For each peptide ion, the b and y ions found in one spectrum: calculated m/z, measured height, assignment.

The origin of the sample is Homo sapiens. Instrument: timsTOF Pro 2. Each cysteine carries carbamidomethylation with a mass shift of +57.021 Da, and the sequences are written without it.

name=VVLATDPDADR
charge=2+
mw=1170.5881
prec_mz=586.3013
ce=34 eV
m/z          intensidade  atribuição
======================================
383.265      6            b4
573.263      34           y5
688.290      94           y6
789.337      71           y7
860.374      100          y8
973.458      88           y9
1072.527     17           y10

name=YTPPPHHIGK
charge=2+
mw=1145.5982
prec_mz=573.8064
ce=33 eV
m/z          intensidade  atribuição
======================================
317.218      19           y3
454.277      42           y4
556.277      16           b5
591.336      26           y5
688.389      65           y6
785.442      100          y7
882.494      66           y8
943.478      15           b8
1000.500     13           b9

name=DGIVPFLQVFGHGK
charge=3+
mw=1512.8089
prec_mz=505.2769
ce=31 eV
m/z          intensidade  atribuição
======================================
286.140      47           b3
341.193      54           y3
398.215      6            y4
482.261      35           b5
545.283      36           y5
565.311      100          y10^2+
644.352      45           y6
772.410      36           y7
870.472      30           b8
885.494      93           y8
1032.562     38           y9
1129.615     16           y10

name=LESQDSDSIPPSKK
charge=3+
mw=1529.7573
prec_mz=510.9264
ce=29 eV
m/z          intensidade  atribuição
======================================
243.134      20           b2
362.240      21           y3
458.225      17           b4
459.293      39           y4
479.764      23           y9^2+
556.345      100          y5
573.251      6            b5
644.823      23           y12^2+
669.429      12           y6
709.344      16           y13^2+
756.461      8            y7
775.310      21           b7
862.342      18           b8
871.488      8            y8
958.520      12           y9
1073.547     8            y10

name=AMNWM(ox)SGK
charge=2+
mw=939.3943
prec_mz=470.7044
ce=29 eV
m/z          intensidade  atribuição
======================================
291.166      77           y3
438.202      73           y4
624.281      79           y5
738.324      100          y6
869.364      65           y7

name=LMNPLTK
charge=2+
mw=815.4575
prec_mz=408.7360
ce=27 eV
m/z          intensidade  atribuição
======================================
245.132      37           b2
248.160      28           y2
361.245      27           y3
456.228      27           b4
458.297      97           y4
572.340      84           y5
670.359      37           b6
703.381      100          y6

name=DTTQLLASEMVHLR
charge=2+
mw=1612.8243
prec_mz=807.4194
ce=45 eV
m/z          intensidade  atribuição
======================================
288.203      26           y2
318.130      46           b3
425.262      77           y3
446.188      100          b4
524.330      35           y4
559.272      48           b5
655.371      24           y5
672.356      41           b6
743.393      27           b7
784.413      58           y6
830.425      29           b8
871.445      26           y7
942.483      51           y8
1055.567     76           y9
1168.651     30           y10
1296.709     30           y11
1397.757     26           y12

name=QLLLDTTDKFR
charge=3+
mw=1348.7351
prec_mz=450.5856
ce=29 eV
m/z          intensidade  atribuição
======================================
322.187      100          y2
384.206      89           y6^2+
441.719      79           y7^2+
498.261      82           y8^2+
565.309      70           y4
666.357      57           y5
767.405      54           y6
882.432      81           y7
995.516      65           y8

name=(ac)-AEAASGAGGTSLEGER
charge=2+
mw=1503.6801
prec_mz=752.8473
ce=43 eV
m/z          intensidade  atribuição
======================================
243.098      72           b2
314.135      100          b3
361.183      55           y3
385.172      63           b4
472.204      8            b5
490.226      74           y4
529.225      56           b6
600.262      10           b7
603.310      54           y5
657.284      73           b8
690.342      55           y6
791.389      71           y7
815.353      47           b10
848.411      54           y8
905.432      85           y9
976.469      33           y10
1015.469     23           b12
1033.491     80           y11
1120.523     57           y12
1191.560     61           y13
1262.597     28           y14

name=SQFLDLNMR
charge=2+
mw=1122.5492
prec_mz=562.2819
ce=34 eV
m/z          intensidade  atribuição
======================================
216.098      95           b2
363.166      44           b3
420.202      50           y3
476.250      29           b4
533.286      51           y4
648.313      100          y5
761.397      65           y6
908.466      81           y7

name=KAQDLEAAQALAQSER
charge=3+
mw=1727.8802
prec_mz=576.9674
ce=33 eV
m/z          intensidade  atribuição
======================================
378.698      26           b7^2+
387.709      46           y7^2+
391.194      14           y3
414.217      4            b8^2+
443.225      12           b4
478.246      27           b9^2+
519.252      42           y4
556.309      29           b5
590.289      100          y5
685.352      25           b6
703.373      63           y6
756.389      65           b7
765.381      13           y14^2+
774.410      66           y7
827.426      32           b8
902.469      14           y8
955.484      13           b9
1026.521     21           b10
1139.605     16           b11

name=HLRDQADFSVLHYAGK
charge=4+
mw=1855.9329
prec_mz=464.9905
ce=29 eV
m/z          intensidade  atribuição
======================================
251.150      46           b2
275.171      45           y3
344.692      33           y6^2+
418.704      52           b7^2+
438.235      37           y4
492.238      90           b8^2+
511.277      68           y9^2+
522.278      45           b4
535.754      88           b9^2+
575.294      25           y5
585.289      100          b10^2+
641.831      59           b11^2+
650.337      35           b5
688.378      25           y6
710.360      52           b12^2+
787.446      26           y7
836.401      48           b7
874.478      47           y8
983.469      30           b8
1070.501     36           b9
1169.570     29           b10
1282.654     34           b11

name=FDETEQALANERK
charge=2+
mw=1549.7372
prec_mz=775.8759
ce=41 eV
m/z          intensidade  atribuição
======================================
263.103      46           b2
392.145      61           b3
432.257      79           y3
493.193      51           b4
546.299      100          y4
617.337      58           y5
622.235      21           b5
730.421      30           y6
750.294      71           b6
801.458      30           y7
821.331      35           b7
929.516      60           y8
934.415      57           b8
1005.452     7            b9
1058.559     46           y9
1159.607     36           y10
1288.649     14           y11
1403.676     7            y12